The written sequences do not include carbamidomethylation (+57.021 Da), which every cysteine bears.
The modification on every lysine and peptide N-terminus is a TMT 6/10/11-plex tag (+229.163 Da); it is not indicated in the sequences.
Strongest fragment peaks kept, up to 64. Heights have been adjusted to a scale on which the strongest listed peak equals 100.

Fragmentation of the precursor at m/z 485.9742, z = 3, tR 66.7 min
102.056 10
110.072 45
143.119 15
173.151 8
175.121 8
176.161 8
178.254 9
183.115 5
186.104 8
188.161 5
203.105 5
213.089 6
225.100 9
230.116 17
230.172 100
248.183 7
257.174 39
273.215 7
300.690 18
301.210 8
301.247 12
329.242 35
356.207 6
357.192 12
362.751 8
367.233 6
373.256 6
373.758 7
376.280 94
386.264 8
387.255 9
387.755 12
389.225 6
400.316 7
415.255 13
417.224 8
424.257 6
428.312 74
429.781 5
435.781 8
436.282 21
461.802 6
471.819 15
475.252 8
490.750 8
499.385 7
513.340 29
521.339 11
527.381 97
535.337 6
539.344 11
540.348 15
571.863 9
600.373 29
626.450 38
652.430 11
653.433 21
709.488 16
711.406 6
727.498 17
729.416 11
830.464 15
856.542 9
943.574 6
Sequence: VVVVTESHK - 99%
Chemical formula: C60[13C]8H116N14[15N]2O18
Theoretical neutral mass: 1454.8863 Da
Bonds covered: 8 of 8
Protein: S-layer domain protein (Dhaf_0491, B8FU09)
Species: Desulfitobacterium hafniense
Precursor neutral mass: 1454.901 Da
Interpreted peaks:
102.056 10 "imm E"
110.072 45 "imm H"
143.119 15 "n/a"
173.151 8 "n/a"
175.121 8 "n/a"
176.161 8 "n/a"
178.254 9 "n/a"
183.115 5 "n/a"
186.104 8 "n/a"
188.161 5 "n/a"
203.105 5 "n/a"
213.089 6 "n/a"
225.100 9 "int(SH)"
230.116 17 "n/a"
230.172 100 "cleaved tag"
248.183 7 "n/a"
257.174 39 "y2(2+)"
273.215 7 "n/a"
300.690 18 "y3(2+)"
301.210 8 "n/a"
301.247 12 "a1"
329.242 35 "b1"
356.207 6 "y4-H2O(2+)"
357.192 12 "n/a"
362.751 8 "n/a"
367.233 6 "n/a"
373.256 6 "n/a"
373.758 7 "n/a"
376.280 94 "y1"
386.264 8 "n/a"
387.255 9 "n/a"
387.755 12 "n/a"
389.225 6 "n/a"
400.316 7 "a2"
415.255 13 "n/a"
417.224 8 "n/a"
424.257 6 "n/a"
428.312 74 "b2"
429.781 5 "n/a"
435.781 8 "n/a"
436.282 21 "n/a"
461.802 6 "n/a"
471.819 15 "n/a"
475.252 8 "n/a"
490.750 8 "n/a"
499.385 7 "a3"
513.340 29 "y2"
521.339 11 "n/a"
527.381 97 "b3"
535.337 6 "n/a"
539.344 11 "n/a"
540.348 15 "n/a"
571.863 9 "n/a"
600.373 29 "y3"
626.450 38 "b4"
652.430 11 "n/a"
653.433 21 "n/a"
709.488 16 "b5-H2O"
711.406 6 "y4-H2O"
727.498 17 "b5"
729.416 11 "y4"
830.464 15 "y5"
856.542 9 "b6"
943.574 6 "b7"

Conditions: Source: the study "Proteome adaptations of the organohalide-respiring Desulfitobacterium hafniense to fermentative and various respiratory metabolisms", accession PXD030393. Derived from Desulfitobacterium hafniense DCB-2. The enzyme used for digestion was trypsin. Fragmentation by HCD; spectra measured on Orbitrap Fusion Lumos.